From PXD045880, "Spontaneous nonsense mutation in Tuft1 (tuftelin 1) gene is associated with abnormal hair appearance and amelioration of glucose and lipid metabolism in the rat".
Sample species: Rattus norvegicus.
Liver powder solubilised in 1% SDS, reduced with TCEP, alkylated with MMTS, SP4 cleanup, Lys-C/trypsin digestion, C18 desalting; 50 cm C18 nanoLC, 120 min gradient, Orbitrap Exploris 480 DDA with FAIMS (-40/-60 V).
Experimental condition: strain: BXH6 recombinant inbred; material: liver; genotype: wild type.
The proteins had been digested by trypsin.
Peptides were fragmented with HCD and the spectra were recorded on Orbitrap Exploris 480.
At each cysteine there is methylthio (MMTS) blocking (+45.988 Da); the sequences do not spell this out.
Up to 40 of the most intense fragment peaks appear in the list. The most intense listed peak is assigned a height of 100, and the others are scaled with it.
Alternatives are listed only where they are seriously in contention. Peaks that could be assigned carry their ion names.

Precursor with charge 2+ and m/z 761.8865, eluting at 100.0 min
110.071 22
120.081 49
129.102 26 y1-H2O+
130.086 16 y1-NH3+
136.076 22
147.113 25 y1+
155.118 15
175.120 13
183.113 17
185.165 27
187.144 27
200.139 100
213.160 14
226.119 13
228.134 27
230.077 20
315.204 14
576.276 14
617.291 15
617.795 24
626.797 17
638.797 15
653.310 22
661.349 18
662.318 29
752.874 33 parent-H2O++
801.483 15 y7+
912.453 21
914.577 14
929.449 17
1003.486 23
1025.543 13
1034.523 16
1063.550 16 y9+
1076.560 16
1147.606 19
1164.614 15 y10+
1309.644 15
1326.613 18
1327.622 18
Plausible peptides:
#1 QTETCLEAVLLEK - high
Chemical formula: C64H111N15O23S2
Calculated monoisotopic mass: 1521.7419 Da
Precursor error: +10.9 ppm
Intensity explained: 17%
Cleavages seen: 4 of 12
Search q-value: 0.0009
Taxon: Rattus norvegicus
Observed mass: 1521.758 Da